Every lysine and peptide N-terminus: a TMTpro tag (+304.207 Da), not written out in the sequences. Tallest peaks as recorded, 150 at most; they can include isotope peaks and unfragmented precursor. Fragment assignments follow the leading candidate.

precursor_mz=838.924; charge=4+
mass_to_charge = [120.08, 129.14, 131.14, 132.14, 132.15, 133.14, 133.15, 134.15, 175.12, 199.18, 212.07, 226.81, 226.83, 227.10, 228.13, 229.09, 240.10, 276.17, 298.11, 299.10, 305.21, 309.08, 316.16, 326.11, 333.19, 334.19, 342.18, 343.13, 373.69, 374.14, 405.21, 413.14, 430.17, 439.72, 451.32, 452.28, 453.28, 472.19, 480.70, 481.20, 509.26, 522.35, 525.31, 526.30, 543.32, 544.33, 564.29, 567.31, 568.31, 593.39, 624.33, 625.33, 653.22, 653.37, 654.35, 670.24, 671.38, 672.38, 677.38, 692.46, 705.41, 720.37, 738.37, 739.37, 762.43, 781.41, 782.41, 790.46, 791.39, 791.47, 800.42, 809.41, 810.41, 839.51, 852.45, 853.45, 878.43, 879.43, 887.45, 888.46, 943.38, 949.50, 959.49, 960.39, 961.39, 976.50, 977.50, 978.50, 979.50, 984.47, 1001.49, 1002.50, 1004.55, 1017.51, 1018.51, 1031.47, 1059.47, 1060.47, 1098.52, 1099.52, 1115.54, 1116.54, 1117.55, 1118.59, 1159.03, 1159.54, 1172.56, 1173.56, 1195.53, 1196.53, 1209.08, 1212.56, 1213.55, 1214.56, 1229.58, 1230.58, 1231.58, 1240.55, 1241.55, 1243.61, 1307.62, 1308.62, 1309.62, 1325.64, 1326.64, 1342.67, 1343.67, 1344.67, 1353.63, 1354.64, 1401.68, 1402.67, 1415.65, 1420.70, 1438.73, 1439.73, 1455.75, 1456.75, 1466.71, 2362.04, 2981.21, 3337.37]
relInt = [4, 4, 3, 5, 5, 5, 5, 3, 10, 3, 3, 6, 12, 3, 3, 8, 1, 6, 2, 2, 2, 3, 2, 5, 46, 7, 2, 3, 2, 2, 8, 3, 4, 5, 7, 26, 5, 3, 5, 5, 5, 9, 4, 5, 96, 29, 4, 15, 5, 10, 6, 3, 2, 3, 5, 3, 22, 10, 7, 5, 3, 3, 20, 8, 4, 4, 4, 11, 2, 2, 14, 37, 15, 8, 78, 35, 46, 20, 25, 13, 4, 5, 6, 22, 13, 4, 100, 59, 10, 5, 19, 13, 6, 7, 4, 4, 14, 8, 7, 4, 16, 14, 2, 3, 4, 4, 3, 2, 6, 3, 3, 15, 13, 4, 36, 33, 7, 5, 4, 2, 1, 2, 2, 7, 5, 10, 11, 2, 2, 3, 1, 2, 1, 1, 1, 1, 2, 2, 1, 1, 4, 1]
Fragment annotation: 175.12 y1 +R, 1017.51 y8, 509.26 y8^2+, 1243.61 y10 +PE, 1401.68 y12 +GT, 1115.54 y20^2+, 1159.03 y21^2+ +S, 564.29 b3 +SGD, 677.38 b4 +L, 790.46 b5 +L, 976.50 b16^2+, 120.08 immonium F, 305.21 whole tag, 129.14 reporter ion, 131.14 reporter ion, 132.14 reporter ion, 132.15 reporter ion, 133.14 reporter ion, 133.15 reporter ion, 134.15 reporter ion, 791.47 b5 13C, 1018.51 y8 13C, 1159.54 y21^2+ 13C
Best match: SGDLLFVSGQVGSREDGTPEPDFQQQVR
Certainty: 0.90
Modified residues: only the fixed ones | Calculated mass: 3351.6656 Da | Explained intensity: 9% | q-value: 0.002 | Residues the ladder does not order: S1-D3, F6-V7, G9-D16, G17-T18, P19-E20, P21-V27
Likely interfering peptide: ATIDGLENM(ox)NSPEMVAAK, 3+, precursor 839.11. Ions: 451.32 y1, 522.35 y2, 593.39 y3, 692.46 y4, 705.41 b4, 762.43 b5, 1004.55 b7, 1118.59 b8, 1466.71 b11

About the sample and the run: The digestion used trypsin. Instrument = Orbitrap Fusion Lumos.